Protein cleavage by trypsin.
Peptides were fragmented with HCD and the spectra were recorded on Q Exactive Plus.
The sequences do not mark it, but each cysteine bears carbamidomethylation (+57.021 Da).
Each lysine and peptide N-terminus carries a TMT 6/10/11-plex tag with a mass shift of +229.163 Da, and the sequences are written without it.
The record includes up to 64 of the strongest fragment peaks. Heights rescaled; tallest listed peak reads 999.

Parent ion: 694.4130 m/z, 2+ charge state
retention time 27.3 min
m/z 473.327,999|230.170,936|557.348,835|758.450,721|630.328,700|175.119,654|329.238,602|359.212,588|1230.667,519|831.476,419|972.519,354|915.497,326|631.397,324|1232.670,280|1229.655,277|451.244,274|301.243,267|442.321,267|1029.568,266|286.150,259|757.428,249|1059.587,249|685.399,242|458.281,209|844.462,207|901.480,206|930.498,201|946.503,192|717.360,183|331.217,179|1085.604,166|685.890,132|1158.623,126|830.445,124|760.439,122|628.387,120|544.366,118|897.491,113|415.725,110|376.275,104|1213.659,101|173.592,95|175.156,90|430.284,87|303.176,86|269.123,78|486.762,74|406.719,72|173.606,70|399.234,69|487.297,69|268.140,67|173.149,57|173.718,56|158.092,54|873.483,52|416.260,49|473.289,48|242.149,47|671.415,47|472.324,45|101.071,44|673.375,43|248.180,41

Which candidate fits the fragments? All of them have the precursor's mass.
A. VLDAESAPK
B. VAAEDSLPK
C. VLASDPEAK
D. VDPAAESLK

Answer: A
Ion types: b and y; matched: 15 for A, 5 for B, 5 for C and 3 for D.

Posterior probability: 99%
Ions assigned: 230.170 -> whole tag | 301.243 -> a1 | 329.238 -> b1 | 376.275 -> y1 | 442.321 -> b2 | 473.327 -> y2 | 544.366 -> y3 | 557.348 -> b3 | 628.387 -> b4 | 631.397 -> y4 | 757.428 -> b5 | 760.439 -> y5 | 831.476 -> y6 | 844.462 -> b6 | 897.491 -> b7-H2O | 915.497 -> b7 | 946.503 -> y7 | 1059.587 -> y8
Likely interfering peptide: EVGDSIAAIQR (2+), giving 175.119 -> y1 | 303.176 -> y2 | 416.260 -> y3 | 458.281 -> b2 | 487.297 -> y4 | 630.328 -> b4 | 671.415 -> y6 | 717.360 -> b5 | 758.450 -> y7 | 830.445 -> b6 | 873.483 -> y8 | 901.480 -> b7 | 930.498 -> y9 | 972.519 -> b8 | 1029.568 -> y10 | 1085.604 -> b9 | 1213.659 -> b10